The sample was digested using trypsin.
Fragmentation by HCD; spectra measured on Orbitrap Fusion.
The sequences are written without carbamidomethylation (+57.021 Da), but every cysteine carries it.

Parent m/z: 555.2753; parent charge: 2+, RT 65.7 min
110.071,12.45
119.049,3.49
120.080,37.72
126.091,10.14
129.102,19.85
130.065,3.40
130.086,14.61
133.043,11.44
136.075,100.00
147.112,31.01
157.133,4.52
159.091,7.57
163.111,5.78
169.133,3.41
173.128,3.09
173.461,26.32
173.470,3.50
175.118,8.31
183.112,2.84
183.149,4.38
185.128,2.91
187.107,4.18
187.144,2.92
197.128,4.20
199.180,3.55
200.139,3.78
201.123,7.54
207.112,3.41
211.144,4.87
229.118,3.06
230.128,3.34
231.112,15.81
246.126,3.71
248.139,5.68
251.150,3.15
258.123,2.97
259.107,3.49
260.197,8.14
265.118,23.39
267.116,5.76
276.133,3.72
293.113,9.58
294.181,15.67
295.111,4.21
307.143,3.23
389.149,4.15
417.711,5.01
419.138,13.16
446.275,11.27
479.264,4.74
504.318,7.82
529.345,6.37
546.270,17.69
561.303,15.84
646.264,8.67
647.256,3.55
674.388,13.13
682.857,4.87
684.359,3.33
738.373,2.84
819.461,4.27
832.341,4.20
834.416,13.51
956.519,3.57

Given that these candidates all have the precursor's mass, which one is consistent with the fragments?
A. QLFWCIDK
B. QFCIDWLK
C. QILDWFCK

It is B, QFCIDWLK. Looking at matched b and y ions, we get 1 for A, 8 for B and 2 for C.

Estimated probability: 0.99
Matched peaks:
ion	m/z
immonium F	120.08
y1-H2O	129.10
y1-NH3	130.09
immonium C(cam)	133.04
y1	147.11
immonium W	159.09
a2	248.14
b2-H2O	258.12
b2-NH3	259.11
y2	260.20
b2	276.13
CID internal	389.15
y6^2+	417.71
b3-NH3	419.14
y3	446.28
precursor-H2O^2+	546.27
y4	561.30
b5-H2O	646.26
y5	674.39
b6-H2O	832.34
y6	834.42